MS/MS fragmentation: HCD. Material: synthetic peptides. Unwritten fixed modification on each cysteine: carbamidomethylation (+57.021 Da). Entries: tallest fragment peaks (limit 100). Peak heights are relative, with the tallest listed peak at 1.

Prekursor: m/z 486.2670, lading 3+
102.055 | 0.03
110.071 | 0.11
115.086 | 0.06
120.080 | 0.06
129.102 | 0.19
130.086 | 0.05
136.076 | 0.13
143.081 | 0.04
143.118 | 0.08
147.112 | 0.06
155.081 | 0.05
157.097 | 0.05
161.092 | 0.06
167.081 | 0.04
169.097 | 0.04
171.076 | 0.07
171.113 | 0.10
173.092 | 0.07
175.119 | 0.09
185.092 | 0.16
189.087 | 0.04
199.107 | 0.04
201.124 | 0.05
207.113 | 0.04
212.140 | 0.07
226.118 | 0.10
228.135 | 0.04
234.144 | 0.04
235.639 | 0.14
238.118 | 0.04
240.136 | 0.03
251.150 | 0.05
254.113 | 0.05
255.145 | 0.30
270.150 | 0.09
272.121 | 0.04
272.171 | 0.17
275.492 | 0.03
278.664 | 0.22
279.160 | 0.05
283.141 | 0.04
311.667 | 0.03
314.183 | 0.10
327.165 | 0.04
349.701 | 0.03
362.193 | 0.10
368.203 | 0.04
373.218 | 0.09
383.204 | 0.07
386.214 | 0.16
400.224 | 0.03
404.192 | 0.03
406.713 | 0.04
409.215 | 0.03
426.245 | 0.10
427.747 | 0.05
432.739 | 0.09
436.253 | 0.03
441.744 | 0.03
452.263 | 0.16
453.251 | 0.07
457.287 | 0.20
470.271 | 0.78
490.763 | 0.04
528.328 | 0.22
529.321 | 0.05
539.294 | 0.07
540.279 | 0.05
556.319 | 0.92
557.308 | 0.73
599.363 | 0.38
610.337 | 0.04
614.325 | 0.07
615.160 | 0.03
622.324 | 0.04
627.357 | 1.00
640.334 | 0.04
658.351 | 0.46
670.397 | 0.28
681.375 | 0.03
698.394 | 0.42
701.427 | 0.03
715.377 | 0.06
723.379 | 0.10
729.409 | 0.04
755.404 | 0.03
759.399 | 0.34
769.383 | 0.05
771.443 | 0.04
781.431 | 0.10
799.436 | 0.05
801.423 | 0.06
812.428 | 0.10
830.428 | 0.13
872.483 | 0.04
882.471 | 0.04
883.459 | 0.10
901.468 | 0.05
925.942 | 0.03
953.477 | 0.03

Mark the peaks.
175.119 [y1+] | 272.171 [y2+] | 373.218 [y3+] | 470.271 [y4+] | 235.639 [y4++] | 557.308 [y5+] | 658.351 [y6+] | 759.399 [y7+] | 830.428 [y8+] | 901.468 [y9+] | 386.214 [b4+] | 556.319 [b6+] | 278.664 [b6++] | 627.357 [b7+] | 314.183 [b7++] | 698.394 [b8+] | 349.701 [b8++] | 799.436 [b9+] | 400.224 [b9++] | 255.145 [y2-NH3+] | 452.263 [y4-H2O+] | 540.279 [y5-NH3+] | 640.334 [y6-H2O+] | 812.428 [y8-H2O+] | 406.713 [y8-H2O++] | 368.203 [b4-H2O+] | 539.294 [b6-NH3+] | 270.150 [b6-NH3++] | 781.431 [b9-H2O+] | 882.471 [b10-H2O+] | 883.459 [b10-NH3+] | 441.744 [b10-H2O++] | 528.328 [a6+] | 599.363 [a7+] | 670.397 [a8+] | 771.443 [a9+] | 115.086 [int. AA-CO] | 143.081 [int. AA] | 143.118 [int. VA-CO] | 155.081 [int. AT-H2O] | 157.097 [int. SP-CO] | 161.092 [int. TS-CO] | 167.081 [int. SP-H2O] | 171.076 [int. TS-H2O] | 171.113 [int. VA] | 173.092 [int. AT] | 185.092 [int. SP] | 189.087 [int. TS] | 199.107 [int. PT]

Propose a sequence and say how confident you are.
RAASVAAATTSPTPR 99%

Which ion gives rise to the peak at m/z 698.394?
The ion b8+ gives the peak at m/z 698.394; it corresponds to the first 8 residues (RAASVAAA), charge 1+.

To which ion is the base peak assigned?
Peak m/z 627.357 -> b7+: the first 7 residues (RAASVAA), charge 1+.